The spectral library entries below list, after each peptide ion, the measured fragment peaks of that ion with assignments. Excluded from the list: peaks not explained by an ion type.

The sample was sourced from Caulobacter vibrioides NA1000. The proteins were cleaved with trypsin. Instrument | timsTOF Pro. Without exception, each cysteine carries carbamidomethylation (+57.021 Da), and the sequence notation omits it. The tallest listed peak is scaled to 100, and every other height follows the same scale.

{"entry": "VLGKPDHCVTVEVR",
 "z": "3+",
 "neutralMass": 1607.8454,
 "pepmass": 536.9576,
 "msms": [[274.187, 9, "y(2)"], [350.145, 11, "internal-PDH"], [361.152, 3, "internal-CVT"], [403.232, 8, "y(3)"], [413.123, 4, "internal-DHC"], [502.301, 16, "y(4)"], [510.174, 7, "internal-PDHC"], [545.284, 5, "b(10)-H2O++"], [557.767, 7, "y(9)++"], [603.346, 55, "y(5)"], [670.339, 7, "y(11)++"], [689.856, 4, "y(12)-H2O++"], [702.418, 28, "y(6)"], [747.413, 8, "b(7)"], [999.506, 28, "y(8)"], [1114.534, 4, "y(9)"], [1193.573, 19, "y(10)-H2O"], [1211.584, 100, "y(10)"], [1396.699, 80, "y(12)"], [1509.784, 48, "y(13)"], [1608.856, 13, "parent"]]}
Estimated confidence: near certain, 99%

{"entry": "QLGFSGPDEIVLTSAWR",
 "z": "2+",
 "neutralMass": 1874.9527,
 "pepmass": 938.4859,
 "msms": [[428.230, 4, "b(4)-H2O"], [429.214, 3, "b(4)-NH3"], [432.240, 4, "y(3)"], [446.244, 7, "b(4)"], [515.264, 5, "b(5)-H2O"], [519.269, 34, "y(4)"], [533.273, 7, "b(5)"], [590.289, 6, "b(6)"], [620.315, 18, "y(5)"], [733.403, 9, "y(6)"], [784.369, 5, "b(8)-H2O"], [785.341, 7, "b(8)-NH3"], [817.924, 3, "y(15)++"], [832.468, 17, "y(7)"], [914.398, 5, "b(9)-NH3"], [931.419, 4, "b(9)"], [1027.475, 3, "b(10)-NH3"], [1286.662, 9, "y(11)"], [1430.718, 6, "y(13)"], [1875.959, 100, "parent"]]}
Estimated confidence: near certain, 99%

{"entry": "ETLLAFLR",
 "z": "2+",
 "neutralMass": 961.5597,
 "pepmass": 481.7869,
 "msms": [[288.200, 6, "y(2)"], [418.247, 4, "y(3)-NH3"], [435.268, 30, "y(3)"], [439.251, 3, "b(4)-H2O"], [489.285, 2, "y(4)-NH3"], [506.309, 97, "y(4)"], [619.393, 100, "y(5)"], [732.474, 25, "y(6)"], [815.512, 2, "y(7)-H2O"], [833.541, 4, "y(7)"]]}
Estimated confidence: near certain, 99%